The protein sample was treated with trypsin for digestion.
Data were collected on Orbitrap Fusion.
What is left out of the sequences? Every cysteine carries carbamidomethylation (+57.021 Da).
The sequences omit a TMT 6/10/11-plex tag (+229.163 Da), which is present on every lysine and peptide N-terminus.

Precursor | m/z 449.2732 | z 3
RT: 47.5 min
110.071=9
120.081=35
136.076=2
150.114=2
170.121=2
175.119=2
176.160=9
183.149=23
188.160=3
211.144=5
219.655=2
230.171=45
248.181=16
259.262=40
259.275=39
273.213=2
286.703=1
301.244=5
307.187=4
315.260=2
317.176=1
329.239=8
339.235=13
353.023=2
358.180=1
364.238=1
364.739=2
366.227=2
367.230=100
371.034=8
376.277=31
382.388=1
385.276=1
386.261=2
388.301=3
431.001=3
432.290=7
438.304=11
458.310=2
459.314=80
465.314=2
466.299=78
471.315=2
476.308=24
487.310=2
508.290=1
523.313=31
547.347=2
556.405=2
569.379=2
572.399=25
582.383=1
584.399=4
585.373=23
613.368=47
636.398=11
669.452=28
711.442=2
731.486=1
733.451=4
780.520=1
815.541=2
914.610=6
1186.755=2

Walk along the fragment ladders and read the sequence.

Precursor m/z = 449.2732, charge = 3+, neutral mass = 1344.798 Da.

With water plus a proton (19.018) as the starting point, the y ladder from the C-terminus reads:
y1 376.277: +357.259 = K(+229.16)
y2 523.313: +147.036 = M(+15.99)
y3 636.398: +113.085 = L/I
y4 733.451: +97.053 = P
From the last y ion to the whole peptide (MH+): 612.35 = a gap (residues unknown)

b series, read from the N-terminus, beginning at a proton (1.007):
b1 367.230: +366.223 = H with the terminal +229.16
b2 466.299: +99.069 = V
b3 613.368: +147.069 = F

The matched peptide reads HVFPIM(ox)K and has a calculated mass of 1344.799 Da. The ladders do not distinguish L from I.

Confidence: 99%
Peaks accounted for: imm. H 110.071, imm. F 120.081, internal PI-CO 183.149, internal PI 211.144, cleaved tag 230.171, b3^2 307.187, a1 339.235, internal PIM(ox) 358.180, b1 367.230, y1 376.277, a2 438.304, y2-CH4SO 459.314, b2 466.299, y2 523.313, y3-CH4SO 572.399, a3 585.373, b3 613.368, y3 636.398, y4-CH4SO 669.452, y4 733.451